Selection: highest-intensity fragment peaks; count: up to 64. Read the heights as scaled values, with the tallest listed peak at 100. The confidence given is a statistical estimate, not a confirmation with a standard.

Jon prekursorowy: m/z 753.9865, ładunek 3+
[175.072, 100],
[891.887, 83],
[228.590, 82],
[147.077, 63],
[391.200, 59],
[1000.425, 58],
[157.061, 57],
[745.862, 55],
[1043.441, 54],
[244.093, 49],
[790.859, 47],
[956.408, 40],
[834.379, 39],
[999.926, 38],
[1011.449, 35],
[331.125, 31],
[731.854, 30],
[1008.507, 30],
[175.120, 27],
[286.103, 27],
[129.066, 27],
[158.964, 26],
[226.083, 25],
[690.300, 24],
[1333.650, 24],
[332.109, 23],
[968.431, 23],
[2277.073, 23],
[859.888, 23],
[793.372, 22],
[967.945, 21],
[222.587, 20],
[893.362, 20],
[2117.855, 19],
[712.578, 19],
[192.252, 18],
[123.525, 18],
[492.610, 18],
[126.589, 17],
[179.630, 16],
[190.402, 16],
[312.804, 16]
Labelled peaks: [(391.20, "y3"), (790.86, "y13 2+"), (834.38, "y14 2+"), (891.89, "y15 2+"), (956.41, "y16 2+"), (999.93, "y17 2+"), (1043.44, "y18 2+"), (175.07, "b2"), (859.89, "y15-CH4SO 2+"), (1011.45, "y18-CH4SO 2+"), (157.06, "b2-H2O"), (244.09, "b3-H2O"), (331.13, "b4-H2O"), (147.08, "a2"), (332.11, "SED internal"), (1000.43, "y17 2+ isotope")]
Rank 1: SSSSEDSSSDEEEEQKKPM(ox)K (good, 90%)
PTMs: oxidation on M19
Molecular formula: C87H142N24O44S
Precursor mass error: +2.0 ppm
Backbone bonds with an ion: 7 of 19
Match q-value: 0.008
Species: Homo sapiens
Neutral mass: 2258.938 Da
Residues whose order the peaks leave open: S8-K17, P18-K20

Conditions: Sample origin: Homo sapiens. Sample details: material: stress granule immunoprecipitate; genotype: FUS P525L; treatment: anti-GFP pull-down (GFP-G3BP1); stress: sodium arsenite 0.5 mM. The proteins had been digested by trypsin. These are HCD spectra acquired on Orbitrap Exploris 480.